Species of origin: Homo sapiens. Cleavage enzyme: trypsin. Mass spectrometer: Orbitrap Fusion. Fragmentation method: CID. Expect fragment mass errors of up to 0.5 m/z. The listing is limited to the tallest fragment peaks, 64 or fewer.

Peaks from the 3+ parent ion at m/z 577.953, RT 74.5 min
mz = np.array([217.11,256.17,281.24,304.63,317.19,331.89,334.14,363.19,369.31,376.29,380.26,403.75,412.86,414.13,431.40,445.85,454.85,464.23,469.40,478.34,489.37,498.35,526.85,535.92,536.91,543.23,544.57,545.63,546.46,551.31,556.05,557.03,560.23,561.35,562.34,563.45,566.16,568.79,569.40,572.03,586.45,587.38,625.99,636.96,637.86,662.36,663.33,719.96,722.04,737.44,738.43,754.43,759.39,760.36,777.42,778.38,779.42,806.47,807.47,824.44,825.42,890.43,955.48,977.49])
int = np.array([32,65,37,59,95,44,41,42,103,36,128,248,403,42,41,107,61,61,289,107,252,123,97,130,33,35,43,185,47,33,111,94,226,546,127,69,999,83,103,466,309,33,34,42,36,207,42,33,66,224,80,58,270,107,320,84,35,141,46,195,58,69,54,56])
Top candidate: [TMT6plex]-SPPPESMDTPTSTR, 99%
Mods: a TMT 6/10/11-plex tag on the N-terminus; Molecular formula: C69[13C]4H119N18[15N]O27S; Calculated monoisotopic mass: 1730.8348 Da; Bonds covered: 8 of 13; Protein: Proliferation marker protein Ki-67 (MKI67, P46013); Position in protein: 2105-2118; Species: Homo sapiens; Observed mass: 1730.837 Da; Residues the ladder does not order: P2-E5, S12-R14
Assigned peaks: 363.19 (y3); 464.23 (y4); 561.35 (y5); 281.24 (y5++); 662.36 (y6); 777.42 (y7); 454.85 (y8++); 498.35 (y9++); 317.19 (b1); 737.44 (b5); 369.31 (b5++); 824.44 (b6); 412.86 (b6++); 955.48 (b7); 478.34 (b7++); 535.92 (b8++); 586.45 (b9++); 759.39 (y7-H2O); 380.26 (y7-H2O++); 890.43 (y8-H2O); 445.85 (y8-H2O++); 977.49 (y9-H2O); 489.37 (y9-H2O++); 806.47 (b6-H2O); 469.40 (b7-H2O++); 526.85 (b8-H2O++); 572.03 (precursor-H2O+++); 562.34 (y5 iso1); 663.33 (y6 iso1); 738.43 (b5 iso1); 760.36 (y7-H2O iso1); 778.38 (y7 iso1); 807.47 (b6-H2O iso1); 825.42 (b6 iso1)